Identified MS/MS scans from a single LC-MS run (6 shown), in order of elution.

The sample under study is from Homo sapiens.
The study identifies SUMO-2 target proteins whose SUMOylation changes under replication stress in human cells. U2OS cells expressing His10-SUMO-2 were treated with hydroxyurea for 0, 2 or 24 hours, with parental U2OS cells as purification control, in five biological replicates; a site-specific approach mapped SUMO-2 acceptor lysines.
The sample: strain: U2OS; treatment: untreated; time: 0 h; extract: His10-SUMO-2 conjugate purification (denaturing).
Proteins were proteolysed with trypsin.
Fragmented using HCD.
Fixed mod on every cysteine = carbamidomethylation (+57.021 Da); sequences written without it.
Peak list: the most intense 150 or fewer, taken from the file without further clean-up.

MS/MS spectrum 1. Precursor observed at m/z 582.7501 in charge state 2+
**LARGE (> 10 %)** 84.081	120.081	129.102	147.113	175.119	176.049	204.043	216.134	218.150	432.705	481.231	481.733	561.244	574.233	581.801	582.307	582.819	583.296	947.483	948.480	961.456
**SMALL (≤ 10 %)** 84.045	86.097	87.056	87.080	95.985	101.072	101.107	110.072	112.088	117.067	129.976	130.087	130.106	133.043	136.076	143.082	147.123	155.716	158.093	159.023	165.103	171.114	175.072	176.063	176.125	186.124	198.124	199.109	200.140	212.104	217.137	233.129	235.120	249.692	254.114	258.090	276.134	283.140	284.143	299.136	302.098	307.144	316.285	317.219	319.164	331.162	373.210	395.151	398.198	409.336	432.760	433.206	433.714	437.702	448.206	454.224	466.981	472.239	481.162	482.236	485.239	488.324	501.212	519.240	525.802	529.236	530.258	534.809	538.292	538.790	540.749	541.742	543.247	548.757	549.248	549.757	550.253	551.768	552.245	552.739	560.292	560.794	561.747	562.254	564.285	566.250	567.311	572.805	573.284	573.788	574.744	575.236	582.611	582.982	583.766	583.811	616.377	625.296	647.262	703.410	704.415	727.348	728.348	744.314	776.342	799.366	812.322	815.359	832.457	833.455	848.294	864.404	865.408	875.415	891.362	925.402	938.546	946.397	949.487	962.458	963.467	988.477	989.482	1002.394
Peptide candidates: {"(carb)-CPHCSYVAK": 0.99}
Mods: carbamylation on the N-terminus; Monoisotopic mass: 1163.4852 Da; Matched intensity: 36%; Cleavages seen: 7 of 8; Observed mass: 1163.486 Da; Stretches of unproven order: S5-Y6
What each peak is:
84.08,Imm-K-NH3
101.11,Imm-K
110.07,Imm-H
129.10,y1-H2O
130.09,y1-NH3
130.11,y1-H2O iso1
133.04,Imm-C(cam)
136.08,Imm-Y
147.11,y1
176.05,a1
200.14,y2-H2O
204.04,b1
218.15,y2
317.22,y3
395.15,internal PHC
432.71,y7++
433.21,y7++ iso1
481.23,y8++
481.73,y8++ iso1
482.24,y8++ iso2
567.31,y5
574.23,p-NH3++
727.35,y6
728.35,y6 iso1
744.31,internal PHCSYV
864.40,y7
865.41,y7 iso1
961.46,y8
962.46,y8 iso1
963.47,y8 iso2

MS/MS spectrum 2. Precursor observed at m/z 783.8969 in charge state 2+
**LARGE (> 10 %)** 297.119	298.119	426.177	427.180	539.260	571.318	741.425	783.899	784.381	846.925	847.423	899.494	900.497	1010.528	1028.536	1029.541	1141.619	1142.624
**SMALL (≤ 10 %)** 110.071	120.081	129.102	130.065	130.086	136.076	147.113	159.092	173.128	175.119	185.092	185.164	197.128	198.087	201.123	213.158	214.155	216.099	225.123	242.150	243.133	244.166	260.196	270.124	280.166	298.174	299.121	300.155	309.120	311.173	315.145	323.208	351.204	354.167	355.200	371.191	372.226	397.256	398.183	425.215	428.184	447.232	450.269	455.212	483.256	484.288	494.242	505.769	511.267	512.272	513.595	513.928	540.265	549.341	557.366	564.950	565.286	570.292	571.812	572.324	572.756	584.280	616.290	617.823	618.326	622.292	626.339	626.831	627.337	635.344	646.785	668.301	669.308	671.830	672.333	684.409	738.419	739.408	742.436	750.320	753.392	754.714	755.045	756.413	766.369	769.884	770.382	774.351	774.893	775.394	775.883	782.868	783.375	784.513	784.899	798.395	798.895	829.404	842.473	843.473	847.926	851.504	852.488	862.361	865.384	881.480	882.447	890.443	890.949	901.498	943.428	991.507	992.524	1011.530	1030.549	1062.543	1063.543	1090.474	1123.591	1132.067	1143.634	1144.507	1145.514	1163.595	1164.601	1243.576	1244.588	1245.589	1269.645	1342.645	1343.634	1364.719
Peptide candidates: {"(pyro)-QWQIEGTGISSHLK": 0.99}
Mods: cyclisation to pyroglutamate on the N-terminus; Monoisotopic mass: 1565.7838 Da; Matched intensity: 67%; Cleavages seen: 12 of 13; Observed mass: 1565.779 Da; Stretches of unproven order: Q1-W2
What each peak is:
110.07,Imm-H
129.10,y1-H2O
130.09,y1-NH3
147.11,y1
159.09,Imm-W
173.13,internal IS-CO
198.09,internal GTG-H2O
201.12,internal IS
214.16,internal QI-CO
216.10,internal GTG
225.12,internal IE-H2O
242.15,internal QI
243.13,internal IE
260.20,y2
270.12,a2
298.12,b2
299.12,b2 iso1
300.16,internal IEG
315.15,internal WQ
371.19,internal QIE
397.26,y3
398.18,a3
425.22,internal ISSH
426.18,b3
427.18,b3 iso1
428.18,b3 iso2
484.29,y4
505.77,y10-H2O++
511.27,a4
512.27,a4 iso1
539.26,b4
540.27,b4 iso1
571.32,y5
572.32,y5 iso1
626.34,y12-H2O++
626.83,y12-NH3++
627.34,y12-NH3++ iso1
635.34,y12++
668.30,b5
669.31,b5 iso1
684.41,y6
741.43,y7
774.89,p-H2O++
775.39,p-H2O++ iso1
783.90,p++
842.47,y8
843.47,y8 iso1
865.38,b8-H2O
881.48,y9-H2O
899.49,y9
900.50,y9 iso1
901.50,y9 iso2
1010.53,y10-H2O
1011.53,y10-H2O iso1
1028.54,y10
1029.54,y10 iso1
1030.55,y10 iso2
1141.62,y11
1142.62,y11 iso1
1143.63,y11 iso2

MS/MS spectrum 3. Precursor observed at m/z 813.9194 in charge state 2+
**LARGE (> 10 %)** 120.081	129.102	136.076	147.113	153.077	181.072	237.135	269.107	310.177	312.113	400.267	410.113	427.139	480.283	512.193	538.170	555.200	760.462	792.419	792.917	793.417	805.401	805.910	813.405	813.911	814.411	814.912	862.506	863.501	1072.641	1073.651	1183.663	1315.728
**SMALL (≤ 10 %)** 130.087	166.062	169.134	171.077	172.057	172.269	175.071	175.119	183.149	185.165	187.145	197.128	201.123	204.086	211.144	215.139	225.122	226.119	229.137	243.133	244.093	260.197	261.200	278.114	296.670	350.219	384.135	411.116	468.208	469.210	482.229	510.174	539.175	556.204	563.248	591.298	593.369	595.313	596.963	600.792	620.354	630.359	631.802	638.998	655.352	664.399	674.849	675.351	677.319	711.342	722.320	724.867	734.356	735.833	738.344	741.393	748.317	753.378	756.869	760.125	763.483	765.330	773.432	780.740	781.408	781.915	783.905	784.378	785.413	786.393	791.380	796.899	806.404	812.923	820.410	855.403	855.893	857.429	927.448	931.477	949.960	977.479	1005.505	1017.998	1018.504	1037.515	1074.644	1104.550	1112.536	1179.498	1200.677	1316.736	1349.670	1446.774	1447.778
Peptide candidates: {"(carb)-HMDQPLPTAIGLYK": 0.99}
Mods: carbamylation on the N-terminus; Monoisotopic mass: 1625.8236 Da; Matched intensity: 39%; Cleavages seen: 10 of 13; Observed mass: 1625.824 Da; Stretches of unproven order: P5-L6, P7-T8, G11-L12
What each peak is:
129.10,y1-H2O
130.09,y1-NH3
136.08,Imm-Y
147.11,y1
153.08,a1
181.07,b1
183.15,internal PL-CO
211.14,internal PL
226.12,internal QP
244.09,internal DQ
310.18,y2
312.11,b2
427.14,b3
480.28,y4
482.23,b8++
538.17,b4-NH3
539.18,b4-NH3 iso1
555.20,b4
556.20,b4 iso1
593.37,y5
664.40,y6
748.32,b6-NH3
765.33,b6
805.40,p-NH3++
862.51,y8
1072.64,y10
1073.65,y10 iso1
1183.66,y11-NH3
1315.73,y12
1316.74,y12 iso1
1446.77,y13
1447.78,y13 iso1

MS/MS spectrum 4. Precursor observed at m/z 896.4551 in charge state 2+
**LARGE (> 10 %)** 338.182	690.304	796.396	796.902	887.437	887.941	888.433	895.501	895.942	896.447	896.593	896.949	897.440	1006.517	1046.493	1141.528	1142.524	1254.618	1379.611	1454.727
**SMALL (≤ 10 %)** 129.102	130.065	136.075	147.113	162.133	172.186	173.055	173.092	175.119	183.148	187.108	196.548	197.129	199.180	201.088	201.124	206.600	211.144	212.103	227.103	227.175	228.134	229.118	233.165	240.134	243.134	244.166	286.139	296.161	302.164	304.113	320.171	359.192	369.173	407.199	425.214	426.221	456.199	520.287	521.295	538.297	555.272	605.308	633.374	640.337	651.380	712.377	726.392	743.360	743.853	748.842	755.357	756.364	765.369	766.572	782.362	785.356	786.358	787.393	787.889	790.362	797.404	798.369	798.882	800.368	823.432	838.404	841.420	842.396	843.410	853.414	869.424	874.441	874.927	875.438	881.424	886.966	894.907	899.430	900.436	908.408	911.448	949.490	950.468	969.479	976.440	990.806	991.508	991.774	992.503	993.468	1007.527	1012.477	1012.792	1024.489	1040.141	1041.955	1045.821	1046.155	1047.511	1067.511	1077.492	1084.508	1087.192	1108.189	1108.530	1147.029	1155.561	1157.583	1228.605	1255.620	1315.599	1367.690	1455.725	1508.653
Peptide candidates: {"SLHSLLGDQDGAYLFR": 0.99}
Mods: none; Monoisotopic mass: 1790.8951 Da; Matched intensity: 24%; Cleavages seen: 10 of 15; Observed mass: 1790.896 Da; Stretches of unproven order: S1-L2, G11-F15
What each peak is:
136.08,Imm-Y
175.12,y1
201.12,b2
286.14,internal LGD
320.17,b3-H2O
338.18,b3
407.20,b4-H2O
425.21,b4
426.22,b4 iso1
520.29,b5-H2O
521.30,b5-H2O iso1
538.30,b5
633.37,b6-H2O
651.38,b6
726.39,y6
787.39,y14-H2O++
787.89,y14-H2O++ iso1
796.40,y14++
796.90,y14++ iso1
797.40,y14++ iso2
823.43,b8
841.42,y7
969.48,y8
1084.51,y9
1141.53,y10
1142.52,y10 iso1
1254.62,y11
1255.62,y11 iso1
1367.69,y12
1454.73,y13
1455.73,y13 iso1

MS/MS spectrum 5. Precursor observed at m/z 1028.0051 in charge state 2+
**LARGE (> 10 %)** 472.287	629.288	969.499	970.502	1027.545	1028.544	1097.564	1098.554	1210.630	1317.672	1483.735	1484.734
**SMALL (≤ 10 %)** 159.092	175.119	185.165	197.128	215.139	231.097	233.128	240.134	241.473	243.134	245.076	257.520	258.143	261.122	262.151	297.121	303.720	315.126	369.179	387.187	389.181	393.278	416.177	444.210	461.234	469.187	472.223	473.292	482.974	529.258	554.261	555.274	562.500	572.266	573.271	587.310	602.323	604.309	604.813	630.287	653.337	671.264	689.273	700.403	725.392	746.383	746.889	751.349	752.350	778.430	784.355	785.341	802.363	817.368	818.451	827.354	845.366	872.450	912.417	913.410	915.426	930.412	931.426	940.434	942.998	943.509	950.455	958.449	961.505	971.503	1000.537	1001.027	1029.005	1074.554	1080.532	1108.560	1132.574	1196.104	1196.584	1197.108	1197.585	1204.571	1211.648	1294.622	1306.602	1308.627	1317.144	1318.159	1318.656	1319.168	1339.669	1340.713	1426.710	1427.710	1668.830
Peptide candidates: {"(carb)-LTEGQGSEIQPGDLDPLSR": 0.99}
Mods: carbamylation on the N-terminus; Monoisotopic mass: 2053.9916 Da; Matched intensity: 55%; Cleavages seen: 15 of 18; Observed mass: 2053.996 Da; Stretches of unproven order: L1-T2, G12-D13, P16-L17
What each peak is:
175.12,y1
215.14,internal EI-CO
231.10,internal TE
240.13,b2-H2O
243.13,internal EI
258.14,b2
262.15,y2
369.18,b3-H2O
387.19,b3
416.18,internal TEGQ
444.21,b4
472.29,y4
473.29,y4 iso1
554.26,b5-H2O
572.27,b5
573.27,b5 iso1
587.31,y5
629.29,b6
630.29,b6 iso1
700.40,y6
817.37,a8
827.35,b8-H2O
845.37,b8
872.45,y8
940.43,b9-H2O
958.45,b9
969.50,y9
970.50,y9 iso1
971.50,y9 iso2
1080.53,y10-NH3
1097.56,y10
1210.63,y11
1339.67,y12
1426.71,y13
1427.71,y13 iso1
1483.74,y14
1484.73,y14 iso1
1668.83,y16

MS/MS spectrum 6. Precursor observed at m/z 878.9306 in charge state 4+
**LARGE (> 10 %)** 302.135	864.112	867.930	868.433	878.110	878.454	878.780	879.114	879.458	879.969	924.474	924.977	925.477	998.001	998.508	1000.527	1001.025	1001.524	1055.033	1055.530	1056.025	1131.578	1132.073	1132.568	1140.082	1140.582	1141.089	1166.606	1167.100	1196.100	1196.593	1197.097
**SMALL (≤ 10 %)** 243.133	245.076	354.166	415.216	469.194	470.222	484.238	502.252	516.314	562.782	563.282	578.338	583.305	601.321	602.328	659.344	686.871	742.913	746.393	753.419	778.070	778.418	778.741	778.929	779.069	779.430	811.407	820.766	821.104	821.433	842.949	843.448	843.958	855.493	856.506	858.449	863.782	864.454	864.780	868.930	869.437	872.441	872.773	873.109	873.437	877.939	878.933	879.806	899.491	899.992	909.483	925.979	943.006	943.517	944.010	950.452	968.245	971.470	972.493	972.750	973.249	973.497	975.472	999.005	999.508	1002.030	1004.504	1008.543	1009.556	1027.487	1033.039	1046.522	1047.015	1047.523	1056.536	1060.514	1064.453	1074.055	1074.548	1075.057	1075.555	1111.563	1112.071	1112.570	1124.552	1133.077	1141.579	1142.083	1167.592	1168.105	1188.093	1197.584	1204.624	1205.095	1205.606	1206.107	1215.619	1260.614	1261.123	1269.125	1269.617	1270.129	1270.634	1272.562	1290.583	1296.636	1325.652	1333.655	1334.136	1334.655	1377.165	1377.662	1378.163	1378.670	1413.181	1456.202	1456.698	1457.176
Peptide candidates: {"TEALSVSASEEEGLNFLNEYDETKPELPSGKK at M+1": 0.90}
Mods: none; Monoisotopic mass: 3510.6890 Da; Matched intensity: 41%; Cleavages seen: 17 of 31; Observed mass: 3511.693 Da (M+1 peak); Stretches of unproven order: T1-A3, S7-A8, N18-E19, Y20-K24, P25-L27, P28-K32
What each peak is:
243.13,internal EL
245.08,internal DE
302.14,b3
415.22,b4
484.24,b5-H2O
502.25,b5
516.31,y5
583.31,b6-H2O
601.32,b6
602.33,b6 iso1
746.39,y13++
855.49,y8
867.93,y15++
868.43,y15++ iso1
868.93,y15++ iso2
869.44,y15++ iso3
924.47,y16++
924.98,y16++ iso1
925.48,y16++ iso2
925.98,y16++ iso3
975.47,b10
998.00,y17++
998.51,y17++ iso1
999.01,y17++ iso2
999.51,y17++ iso3
1046.52,y18-NH3++
1047.02,y18-NH3++ iso1
1047.52,y18-NH3++ iso2
1055.03,y18++
1055.53,y18++ iso1
1056.03,y18++ iso2
1111.56,y19++
1112.07,y19++ iso1
1112.57,y19++ iso2
1131.58,y20-NH3++
1132.07,y20-NH3++ iso1
1132.57,y20-NH3++ iso2
1133.08,y20-NH3++ iso3
1140.08,y20++
1140.58,y20++ iso1
1141.09,y20++ iso2
1196.10,y21-NH3++
1196.59,y21-NH3++ iso1
1197.10,y21-NH3++ iso2
1204.62,y21++
1260.61,y22-NH3++
1261.12,y22-NH3++ iso1
1269.13,y22++
1269.62,y22++ iso1
1270.13,y22++ iso2
1270.63,y22++ iso3
1272.56,b13-H2O
1290.58,b13
1333.66,y23++
1377.17,y24++
1377.66,y24++ iso1
1378.16,y24++ iso2
1378.67,y24++ iso3
1456.20,y26++
1456.70,y26++ iso1